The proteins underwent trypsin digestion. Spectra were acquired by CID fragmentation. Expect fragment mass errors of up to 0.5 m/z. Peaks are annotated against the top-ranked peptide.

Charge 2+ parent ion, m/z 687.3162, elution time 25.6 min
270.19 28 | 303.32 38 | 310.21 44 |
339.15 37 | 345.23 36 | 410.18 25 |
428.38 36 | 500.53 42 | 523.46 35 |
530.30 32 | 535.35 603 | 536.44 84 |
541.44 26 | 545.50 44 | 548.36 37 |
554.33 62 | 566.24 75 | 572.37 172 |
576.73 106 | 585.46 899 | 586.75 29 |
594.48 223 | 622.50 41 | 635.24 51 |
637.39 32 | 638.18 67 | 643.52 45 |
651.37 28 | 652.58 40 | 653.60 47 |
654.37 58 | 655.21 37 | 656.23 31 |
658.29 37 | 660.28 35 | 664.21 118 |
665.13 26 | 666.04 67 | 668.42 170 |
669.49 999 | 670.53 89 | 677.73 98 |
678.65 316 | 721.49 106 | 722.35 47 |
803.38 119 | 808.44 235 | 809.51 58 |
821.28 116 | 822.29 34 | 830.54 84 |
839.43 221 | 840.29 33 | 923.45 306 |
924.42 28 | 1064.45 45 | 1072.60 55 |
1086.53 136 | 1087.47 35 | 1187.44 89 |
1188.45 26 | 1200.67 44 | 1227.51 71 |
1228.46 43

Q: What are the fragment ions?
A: 310.21 y2 +YK, 535.35 y4 +PQ, 664.21 y5 +E, 721.49 y6 +G, 808.44 y7 +S, 923.45 y8 +D, 1086.53 y9 +Y, 1187.44 y10 +T, 594.48 y10 2+, 566.24 b5, 839.43 b8 +SGE, 1064.45 b10 +PQ, 1227.51 b11 +Y, 585.46 y10-H2O 2+, 270.19 b3-H2O, 548.36 b5-H2O, 635.24 b6-H2O, 821.28 b8-H2O, 678.65 precursor-H2O 2+, 536.44 y4 iso1, 665.13 y5 iso1, 722.35 y6 iso1, 809.51 y7 iso1, 822.29 b8-H2O iso1, 840.29 b8 iso1, 924.42 y8 iso1, 1087.47 y9 iso1, 1188.45 y10 iso1, 1228.46 b11 iso1

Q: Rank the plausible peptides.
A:
1. VSTYDSGEPQYK, 0.99

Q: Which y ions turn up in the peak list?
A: y2, y4, y5, y6, y7, y8, y9 and y10.

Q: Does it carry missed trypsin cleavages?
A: No missed cleavages.

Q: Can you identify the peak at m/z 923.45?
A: The ion y8 accounts for m/z 923.45: the last 8 residues (DSGEPQYK), charge 1+.